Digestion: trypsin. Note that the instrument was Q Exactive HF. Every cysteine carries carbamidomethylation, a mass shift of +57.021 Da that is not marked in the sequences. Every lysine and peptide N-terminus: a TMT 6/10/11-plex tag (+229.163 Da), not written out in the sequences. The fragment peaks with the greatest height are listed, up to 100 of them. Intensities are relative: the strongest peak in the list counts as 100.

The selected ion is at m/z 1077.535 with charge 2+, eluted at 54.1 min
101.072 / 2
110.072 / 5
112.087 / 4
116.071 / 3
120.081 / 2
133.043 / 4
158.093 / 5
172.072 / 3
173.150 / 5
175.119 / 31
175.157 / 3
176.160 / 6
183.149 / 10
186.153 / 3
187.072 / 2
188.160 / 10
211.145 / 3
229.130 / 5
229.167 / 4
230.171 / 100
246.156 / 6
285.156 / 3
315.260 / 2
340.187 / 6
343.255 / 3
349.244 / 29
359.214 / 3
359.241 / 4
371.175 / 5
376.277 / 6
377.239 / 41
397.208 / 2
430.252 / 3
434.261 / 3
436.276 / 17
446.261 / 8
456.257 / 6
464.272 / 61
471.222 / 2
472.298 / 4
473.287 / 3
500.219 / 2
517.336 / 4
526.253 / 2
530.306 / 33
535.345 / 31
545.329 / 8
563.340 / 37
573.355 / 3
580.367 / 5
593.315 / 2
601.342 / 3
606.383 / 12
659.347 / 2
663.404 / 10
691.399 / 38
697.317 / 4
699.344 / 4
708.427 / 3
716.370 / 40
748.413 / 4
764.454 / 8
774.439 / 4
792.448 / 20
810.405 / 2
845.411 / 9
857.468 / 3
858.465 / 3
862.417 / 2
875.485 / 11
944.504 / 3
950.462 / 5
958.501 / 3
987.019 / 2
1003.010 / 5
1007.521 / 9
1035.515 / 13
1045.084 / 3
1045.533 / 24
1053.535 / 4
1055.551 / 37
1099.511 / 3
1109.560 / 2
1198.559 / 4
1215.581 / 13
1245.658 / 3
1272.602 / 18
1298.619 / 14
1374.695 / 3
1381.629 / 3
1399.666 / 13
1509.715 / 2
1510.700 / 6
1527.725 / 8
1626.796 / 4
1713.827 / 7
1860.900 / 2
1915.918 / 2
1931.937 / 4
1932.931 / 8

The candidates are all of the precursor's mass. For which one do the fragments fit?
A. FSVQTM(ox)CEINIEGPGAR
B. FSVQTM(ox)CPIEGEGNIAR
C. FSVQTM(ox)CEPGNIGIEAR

B. Matched b and y fragment ions: 10 for A, 17 for B and 10 for C.

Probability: 0.99
Explained peaks:
101.072 → immonium Q
112.087 → immonium R-NH3
120.081 → immonium F
133.043 → immonium C(cam)
158.093 → y1-NH3
172.072 → internal GN
175.119 → y1
183.149 → internal PI-CO
187.072 → internal EG
211.145 → internal PI
229.130 → y2-NH3
230.171 → tag ion
246.156 → y2
285.156 → internal GNI
340.187 → internal PIE
349.244 → a1
359.241 → y3
371.175 → internal CPI
377.239 → b1
397.208 → internal PIEG
436.276 → a2
446.261 → b2-H2O
456.257 → y4-NH3
464.272 → b2
473.287 → y4
500.219 → internal CPIE
526.253 → internal PIEGE
530.306 → y5
535.345 → a3
545.329 → b3-H2O
563.340 → b3
659.347 → y6
663.404 → a4
691.399 → b4
699.344 → y7-NH3
716.370 → y7
764.454 → a5
774.439 → b5-H2O
792.448 → b5
845.411 → y8
875.485 → b6-CH4SO
958.501 → y9
1035.515 → b7-CH4SO
1045.533 → parent-CH4SO^2
1055.551 → y10
1099.511 → b7
1198.559 → y11-NH3
1215.581 → y11
1245.658 → b9-CH4SO
1298.619 → y12-CH4SO
1374.695 → b10-CH4SO
1399.666 → y13-CH4SO
1527.725 → y14-CH4SO
1626.796 → y15-CH4SO
1713.827 → y16-CH4SO